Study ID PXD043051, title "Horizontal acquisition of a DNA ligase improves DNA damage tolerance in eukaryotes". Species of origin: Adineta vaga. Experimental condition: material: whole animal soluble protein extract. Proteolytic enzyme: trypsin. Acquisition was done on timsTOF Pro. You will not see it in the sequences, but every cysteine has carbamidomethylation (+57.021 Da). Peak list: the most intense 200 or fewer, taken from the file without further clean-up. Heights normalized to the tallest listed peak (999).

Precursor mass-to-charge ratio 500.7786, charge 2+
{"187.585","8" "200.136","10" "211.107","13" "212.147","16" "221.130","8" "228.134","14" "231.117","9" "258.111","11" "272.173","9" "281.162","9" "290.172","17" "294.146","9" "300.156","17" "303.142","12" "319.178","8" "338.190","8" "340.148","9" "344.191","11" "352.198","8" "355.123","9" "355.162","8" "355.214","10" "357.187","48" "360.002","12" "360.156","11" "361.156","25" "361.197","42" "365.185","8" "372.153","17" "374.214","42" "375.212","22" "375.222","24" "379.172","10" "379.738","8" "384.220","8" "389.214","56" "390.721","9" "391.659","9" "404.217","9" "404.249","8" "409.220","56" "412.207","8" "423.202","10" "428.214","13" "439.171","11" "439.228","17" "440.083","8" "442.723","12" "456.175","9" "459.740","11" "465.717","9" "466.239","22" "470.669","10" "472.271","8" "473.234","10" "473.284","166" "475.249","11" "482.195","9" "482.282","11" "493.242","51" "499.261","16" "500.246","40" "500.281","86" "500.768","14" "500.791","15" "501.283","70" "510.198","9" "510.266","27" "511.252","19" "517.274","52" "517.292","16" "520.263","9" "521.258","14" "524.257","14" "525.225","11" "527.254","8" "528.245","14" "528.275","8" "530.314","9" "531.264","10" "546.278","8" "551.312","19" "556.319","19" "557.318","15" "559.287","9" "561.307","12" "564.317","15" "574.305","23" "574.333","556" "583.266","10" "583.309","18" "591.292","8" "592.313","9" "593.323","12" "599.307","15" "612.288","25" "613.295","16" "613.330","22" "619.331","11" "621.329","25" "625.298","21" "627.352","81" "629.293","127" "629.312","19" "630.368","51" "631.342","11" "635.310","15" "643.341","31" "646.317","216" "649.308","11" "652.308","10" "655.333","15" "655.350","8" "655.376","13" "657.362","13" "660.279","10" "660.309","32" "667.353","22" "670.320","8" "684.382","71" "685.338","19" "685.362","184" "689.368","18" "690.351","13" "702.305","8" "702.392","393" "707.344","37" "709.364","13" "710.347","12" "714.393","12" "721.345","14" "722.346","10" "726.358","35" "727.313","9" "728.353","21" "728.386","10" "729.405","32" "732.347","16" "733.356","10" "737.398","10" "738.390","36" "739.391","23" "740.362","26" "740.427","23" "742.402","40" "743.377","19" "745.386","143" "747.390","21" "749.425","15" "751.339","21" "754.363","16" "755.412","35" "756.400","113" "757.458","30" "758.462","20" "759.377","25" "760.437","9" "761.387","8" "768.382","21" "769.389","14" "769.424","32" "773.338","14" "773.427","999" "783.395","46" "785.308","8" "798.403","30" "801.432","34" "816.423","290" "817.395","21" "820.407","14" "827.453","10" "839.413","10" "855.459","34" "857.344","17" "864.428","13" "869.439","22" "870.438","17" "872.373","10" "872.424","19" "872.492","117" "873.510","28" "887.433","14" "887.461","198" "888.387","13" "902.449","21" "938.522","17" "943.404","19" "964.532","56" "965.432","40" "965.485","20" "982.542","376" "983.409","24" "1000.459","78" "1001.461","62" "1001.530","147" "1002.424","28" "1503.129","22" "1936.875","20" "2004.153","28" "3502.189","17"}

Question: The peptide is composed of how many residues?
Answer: A total of 9 residues.

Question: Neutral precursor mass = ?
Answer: 999.543 Da; that is (m/z − 1.00728) times 2.

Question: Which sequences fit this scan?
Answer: QVAQTVQAR (firm)

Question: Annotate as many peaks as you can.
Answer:
m/z 374.214: y3 +QAR
m/z 473.284: y4 +V
m/z 574.333: y5 +T
m/z 702.392: y6 +Q
m/z 773.427: y7 +A
m/z 872.492: y8 +V
m/z 228.134: b2 +QV
m/z 528.275: b5 +AQT
m/z 627.352: b6 +V
m/z 755.412: b7 +Q
m/z 357.187: y3-NH3
m/z 556.319: y5-H2O
m/z 684.382: y6-H2O
m/z 685.362: y6-NH3
m/z 756.400: y7-NH3
m/z 855.459: y8-NH3
m/z 211.107: b2-NH3
m/z 281.162: b3-H2O
m/z 409.220: b4-H2O
m/z 510.266: b5-H2O
m/z 511.252: b5-NH3
m/z 737.398: b7-H2O
m/z 738.390: b7-NH3
m/z 200.136: a2
m/z 500.281: a5
m/z 557.318: y5-H2O M+1
m/z 739.391: b7-NH3 M+1

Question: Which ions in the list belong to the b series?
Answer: b2, b5, b6 and b7.

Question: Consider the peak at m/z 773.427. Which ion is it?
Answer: m/z: 773.427 | Ion: y7 | Description: the last 7 residues (AQTVQAR), charge 1+

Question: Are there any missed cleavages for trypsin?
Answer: Zero.